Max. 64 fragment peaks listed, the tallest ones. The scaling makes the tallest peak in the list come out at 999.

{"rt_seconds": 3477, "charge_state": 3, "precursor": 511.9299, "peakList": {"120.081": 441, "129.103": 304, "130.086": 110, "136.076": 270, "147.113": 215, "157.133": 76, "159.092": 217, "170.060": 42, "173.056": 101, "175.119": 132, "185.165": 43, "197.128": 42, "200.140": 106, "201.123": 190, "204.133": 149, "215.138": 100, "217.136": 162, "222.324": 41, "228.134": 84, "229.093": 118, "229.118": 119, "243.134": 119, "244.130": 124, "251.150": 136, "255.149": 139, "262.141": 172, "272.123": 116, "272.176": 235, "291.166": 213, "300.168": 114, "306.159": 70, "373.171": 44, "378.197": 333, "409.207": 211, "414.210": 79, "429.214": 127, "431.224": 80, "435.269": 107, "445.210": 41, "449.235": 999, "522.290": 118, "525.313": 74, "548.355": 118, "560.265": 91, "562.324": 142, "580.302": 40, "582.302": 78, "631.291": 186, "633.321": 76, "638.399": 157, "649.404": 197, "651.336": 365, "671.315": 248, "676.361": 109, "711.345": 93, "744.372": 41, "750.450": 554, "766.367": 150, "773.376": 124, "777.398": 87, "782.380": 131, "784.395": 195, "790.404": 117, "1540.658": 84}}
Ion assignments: 129.103 -> y1-H2O, 130.086 -> y1-NH3, 147.113 -> y1, 159.092 -> Imm-W, 204.133 -> y2, 272.176 -> a2, 291.166 -> y3, 300.168 -> b2, 378.197 -> y4, 429.214 -> b3, 431.224 -> y5-H2O, 445.210 -> LEMA internal, 449.235 -> y5, 562.324 -> y6, 631.291 -> b5, 676.361 -> y7, 744.372 -> b6, 773.376 -> y8-NH3, 790.404 -> y8
Best match: WLEMAINNIASSGK - secure, 99%
Mods: none; Theoretical neutral mass: 1532.7657 Da; Mass error: +1.4 ppm; Protein match: Alpha-1,4 glucan phosphorylase (PSYICH_LOCUS817, A0A9P0CIF6); Position in protein: 798-811; Protein's organism: Psylliodes chrysocephalus; Precursor neutral mass: 1532.768 Da; Residues the ladder does not order: W1-L2, M4-A5

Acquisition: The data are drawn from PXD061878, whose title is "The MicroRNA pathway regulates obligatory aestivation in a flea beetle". The analysed material came from Psylliodes chrysocephalus. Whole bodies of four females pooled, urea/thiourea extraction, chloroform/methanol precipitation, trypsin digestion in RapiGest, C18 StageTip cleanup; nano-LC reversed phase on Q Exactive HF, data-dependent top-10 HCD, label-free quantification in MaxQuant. Experimental condition: material: whole body, adult females (pool of 4). The protein sample was treated with trypsin for digestion. The peptide ions were fragmented by HCD.